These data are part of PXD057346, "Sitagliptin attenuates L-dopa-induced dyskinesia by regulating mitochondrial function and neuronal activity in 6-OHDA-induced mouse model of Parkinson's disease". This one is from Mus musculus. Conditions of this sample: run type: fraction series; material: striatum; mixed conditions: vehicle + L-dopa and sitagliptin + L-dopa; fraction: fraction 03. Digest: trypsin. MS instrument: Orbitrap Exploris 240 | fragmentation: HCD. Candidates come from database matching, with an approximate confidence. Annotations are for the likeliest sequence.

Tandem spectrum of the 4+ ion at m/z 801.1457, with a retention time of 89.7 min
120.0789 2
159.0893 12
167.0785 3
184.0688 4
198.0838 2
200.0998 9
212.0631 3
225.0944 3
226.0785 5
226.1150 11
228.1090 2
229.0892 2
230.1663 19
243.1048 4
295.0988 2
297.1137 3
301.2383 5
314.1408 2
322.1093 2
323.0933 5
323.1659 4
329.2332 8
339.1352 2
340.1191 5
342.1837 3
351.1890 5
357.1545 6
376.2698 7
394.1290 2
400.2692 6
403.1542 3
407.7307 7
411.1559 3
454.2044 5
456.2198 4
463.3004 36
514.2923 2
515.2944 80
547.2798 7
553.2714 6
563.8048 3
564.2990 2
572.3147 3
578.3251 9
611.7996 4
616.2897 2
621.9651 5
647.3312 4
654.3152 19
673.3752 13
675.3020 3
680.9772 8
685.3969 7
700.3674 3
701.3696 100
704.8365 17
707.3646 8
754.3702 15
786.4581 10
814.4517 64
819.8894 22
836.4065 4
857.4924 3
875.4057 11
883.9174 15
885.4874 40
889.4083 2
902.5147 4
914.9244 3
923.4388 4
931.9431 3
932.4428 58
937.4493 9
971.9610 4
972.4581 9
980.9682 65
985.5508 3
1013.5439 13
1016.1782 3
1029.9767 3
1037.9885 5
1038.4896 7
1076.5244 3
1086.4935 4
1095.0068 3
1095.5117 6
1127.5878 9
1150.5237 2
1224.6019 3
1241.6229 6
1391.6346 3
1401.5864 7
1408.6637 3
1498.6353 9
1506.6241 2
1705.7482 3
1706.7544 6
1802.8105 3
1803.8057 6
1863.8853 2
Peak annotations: 376.2698: y1, 463.3004: y2, 578.3251: y3, 707.3646: y4, 836.4065: y5, 937.4493: y6, 547.2798: y7^2, 611.7996: y8^2, 1408.6637: y9, 704.8365: y9^2, 754.3702: y10^2, 819.8894: y11^2, 883.9174: y12^2, 1863.8853: y13, 932.4428: y13^2, 621.9651: y13^3, 980.9682: y14^2, 654.3152: y14^3, 1037.9885: y15^2, 1095.0068: y16^2, 329.2332: b1, 400.2692: b2, 515.2944: b3, 701.3696: b4, 814.4517: b5, 885.4874: b6, 1013.5439: b7, 1127.5878: b8, 1241.6229: b9, 1076.5244: y7-NH3, 1391.6346: y9-NH3, 875.4057: y12-NH3^2, 923.4388: y13-H2O^2, 971.9610: y14-H2O^2, 972.4581: y14-NH3^2, 1086.4935: y16-NH3^2, 1150.5237: y17-NH3^2, 1224.6019: b9-NH3, 301.2383: a1, 673.3752: a4, 786.4581: a5, 857.4924: a6, 985.5508: a7, 200.0998: int AQ, 226.1150: int PQ, 229.0892: int NN, 243.1048: int QN, 314.1408: int AQN, 323.1659: int PPQ, 357.1545: int PQM, 454.2044: int PPQM, 456.2198: int PQMV, 553.2714: int PPQMV, 159.0893: Imm-W, 230.1663: intact tag, 1038.4896: y15^2 M+1, 1095.5117: y16^2 M+1
Assignment: [+229.1629]-VADWLAQNNPPQMVWERTEEDSK[+229.1629] 99%
Modified residues: a TMT 6/10/11-plex tag on the N-terminus and a TMT 6/10/11-plex tag on K23
Bonds covered: 22 of 22
Source protein: Centrosomal protein of 170 kDa (Cep170, Q6A065)